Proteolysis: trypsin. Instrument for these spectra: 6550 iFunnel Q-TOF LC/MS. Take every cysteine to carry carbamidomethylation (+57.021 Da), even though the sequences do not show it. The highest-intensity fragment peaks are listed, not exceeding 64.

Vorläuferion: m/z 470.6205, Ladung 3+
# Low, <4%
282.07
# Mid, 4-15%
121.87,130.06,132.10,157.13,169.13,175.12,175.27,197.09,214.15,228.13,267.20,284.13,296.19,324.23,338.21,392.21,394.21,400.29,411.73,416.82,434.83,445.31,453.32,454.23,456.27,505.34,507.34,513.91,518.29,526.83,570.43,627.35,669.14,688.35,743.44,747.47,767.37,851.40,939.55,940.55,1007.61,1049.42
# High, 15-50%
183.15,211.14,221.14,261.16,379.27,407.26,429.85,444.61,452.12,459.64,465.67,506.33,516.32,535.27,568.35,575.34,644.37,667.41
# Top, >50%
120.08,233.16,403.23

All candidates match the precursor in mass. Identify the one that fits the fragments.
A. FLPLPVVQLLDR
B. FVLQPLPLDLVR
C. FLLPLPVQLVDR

The answer is A, FLPLPVVQLLDR. Series b and y, matched ions: 12 for A, 1 for B and 4 for C.

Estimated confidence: 99%
Peak labels: 120.08 = immonium F | 175.12 = y1 | 183.15 = LP-CO internal | 211.14 = LP internal | 228.13 = VQ internal | 233.16 = a2 | 261.16 = b2 | 296.19 = PVV internal | 324.23 = LPL internal | 403.23 = y3 | 407.26 = PLPV internal | 516.32 = y4 | 526.83 = y9(2+) | 568.35 = b5 | 575.34 = y10(2+) | 627.35 = y5-NH3 | 644.37 = y5 | 667.41 = b6 | 743.44 = y6 | 939.55 = y8 | 940.55 = y8+i | 1007.61 = b9